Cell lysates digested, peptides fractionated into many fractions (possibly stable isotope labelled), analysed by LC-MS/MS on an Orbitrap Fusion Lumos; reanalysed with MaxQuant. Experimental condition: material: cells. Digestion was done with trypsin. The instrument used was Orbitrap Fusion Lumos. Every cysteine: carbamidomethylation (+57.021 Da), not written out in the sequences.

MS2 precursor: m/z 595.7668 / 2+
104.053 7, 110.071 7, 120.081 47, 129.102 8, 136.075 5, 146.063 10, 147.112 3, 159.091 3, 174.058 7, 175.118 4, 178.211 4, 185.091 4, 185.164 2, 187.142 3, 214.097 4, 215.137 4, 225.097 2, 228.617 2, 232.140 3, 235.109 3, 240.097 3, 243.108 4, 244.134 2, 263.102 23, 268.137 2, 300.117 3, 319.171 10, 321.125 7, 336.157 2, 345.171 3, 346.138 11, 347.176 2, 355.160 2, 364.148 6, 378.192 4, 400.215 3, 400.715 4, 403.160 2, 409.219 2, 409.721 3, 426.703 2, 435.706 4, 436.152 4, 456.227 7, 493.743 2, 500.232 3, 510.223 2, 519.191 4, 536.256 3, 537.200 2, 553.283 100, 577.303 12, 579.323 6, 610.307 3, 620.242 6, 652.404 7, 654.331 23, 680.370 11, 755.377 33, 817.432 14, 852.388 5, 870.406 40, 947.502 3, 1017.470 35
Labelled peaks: 175.118 y1 | 232.140 y2 | 319.171 y3 | 456.227 y4 | 553.283 y5 | 654.331 y6 | 755.377 y7 | 378.192 y7++ | 870.406 y8 | 435.706 y8++ | 1017.470 y9 | 174.058 b1 | 321.125 b2 | 436.152 b3 | 537.200 b4 | 536.256 y5-NH3 | 268.137 y5-H2O++ | 852.388 y8-H2O | 426.703 y8-H2O++ | 500.232 y9-H2O++ | 519.191 b4-H2O | 620.242 b5-H2O | 146.063 a1 | 225.097 int. HS | 235.109 int. FD-CO | 263.102 int. FD | 346.138 int. FDT-H2O | 364.148 int. FDT | 104.053 M immonium | 110.071 H immonium | 120.081 F immonium
Best hit: [Acetyl]-MFDTTPHSGR
Estimated probability: 0.99
Theoretical neutral mass: 1189.5186 Da | Precursor error: +0.4 ppm | Bond coverage: 9 of 9 | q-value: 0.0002 | Neutral mass: 1189.519 Da | Order not fixed by the main ion series: none